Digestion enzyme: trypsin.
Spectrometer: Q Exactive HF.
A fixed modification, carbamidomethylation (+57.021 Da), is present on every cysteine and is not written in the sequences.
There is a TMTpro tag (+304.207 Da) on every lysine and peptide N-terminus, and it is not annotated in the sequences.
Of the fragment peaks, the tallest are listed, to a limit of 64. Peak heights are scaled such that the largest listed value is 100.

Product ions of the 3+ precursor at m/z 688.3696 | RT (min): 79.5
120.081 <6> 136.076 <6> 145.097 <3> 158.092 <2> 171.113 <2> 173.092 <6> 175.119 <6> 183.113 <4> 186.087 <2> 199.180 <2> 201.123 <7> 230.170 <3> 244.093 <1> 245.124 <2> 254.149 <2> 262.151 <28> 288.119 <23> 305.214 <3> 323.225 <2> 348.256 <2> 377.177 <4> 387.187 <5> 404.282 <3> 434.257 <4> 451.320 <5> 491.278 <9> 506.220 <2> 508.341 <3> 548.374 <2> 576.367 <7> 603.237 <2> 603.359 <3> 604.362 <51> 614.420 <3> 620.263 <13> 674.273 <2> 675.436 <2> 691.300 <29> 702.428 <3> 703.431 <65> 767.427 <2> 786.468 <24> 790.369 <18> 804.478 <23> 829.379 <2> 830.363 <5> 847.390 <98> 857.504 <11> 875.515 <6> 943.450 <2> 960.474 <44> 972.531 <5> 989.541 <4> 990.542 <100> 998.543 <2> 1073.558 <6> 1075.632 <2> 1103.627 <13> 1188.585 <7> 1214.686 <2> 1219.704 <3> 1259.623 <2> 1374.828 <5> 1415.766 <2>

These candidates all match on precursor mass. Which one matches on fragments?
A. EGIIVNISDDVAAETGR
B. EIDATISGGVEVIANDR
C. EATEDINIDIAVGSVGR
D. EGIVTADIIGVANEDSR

Result: D, EGIVTADIIGVANEDSR. For the b and y ions, the match counts are 4 for A, 2 for B, 2 for C and 20 for D.

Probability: 0.99
Annotated peaks: 175.119 y(1); 262.151 y(2); 377.177 y(3); 506.220 y(4); 620.263 y(5); 691.300 y(6); 790.369 y(7); 847.390 y(8); 960.474 y(9); 1073.558 y(10); 1188.585 y(11); 1259.623 y(12); 434.257 b(1); 491.278 b(2); 604.362 b(3); 703.431 b(4); 804.478 b(5); 875.515 b(6); 990.542 b(7); 1103.627 b(8); 158.092 y(1)-NH3; 245.124 y(2)-NH3; 603.237 y(5)-NH3; 674.273 y(6)-NH3; 829.379 y(8)-H2O; 830.363 y(8)-NH3; 943.450 y(9)-NH3; 786.468 b(5)-H2O; 857.504 b(6)-H2O; 972.531 b(7)-H2O; 576.367 a(3); 675.436 a(4); 1075.632 a(8); 145.097 internal-TA-CO; 171.113 internal-GI; 173.092 internal-TA; 183.113 internal-VT-H2O; 186.087 internal-AN; 201.123 internal-VT; 244.093 internal-NE; 288.119 internal-TAD; 387.187 internal-VTAD; 305.214 intact tag